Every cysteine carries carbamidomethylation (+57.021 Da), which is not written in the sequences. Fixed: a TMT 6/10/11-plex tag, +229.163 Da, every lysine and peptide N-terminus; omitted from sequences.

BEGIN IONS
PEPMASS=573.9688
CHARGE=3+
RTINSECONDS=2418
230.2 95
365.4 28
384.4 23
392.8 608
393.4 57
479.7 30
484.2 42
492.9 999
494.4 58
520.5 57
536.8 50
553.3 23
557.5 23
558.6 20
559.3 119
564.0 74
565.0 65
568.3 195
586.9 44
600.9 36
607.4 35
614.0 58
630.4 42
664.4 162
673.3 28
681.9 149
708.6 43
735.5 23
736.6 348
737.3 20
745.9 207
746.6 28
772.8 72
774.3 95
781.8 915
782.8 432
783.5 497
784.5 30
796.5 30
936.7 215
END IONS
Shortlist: unknown
Measured neutral mass: 1718.885 Da

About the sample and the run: The sample was prepared from Mus musculus. Sample details: strain: Diversity Outbred; material: heart; mixed in run: 10 mice of ages 6, 12 and 18 months, both sexes. Proteolysis: trypsin. The instrument in this experiment was Orbitrap Fusion; ions were fragmented by CID. Expect fragment mass errors of up to 0.5 m/z.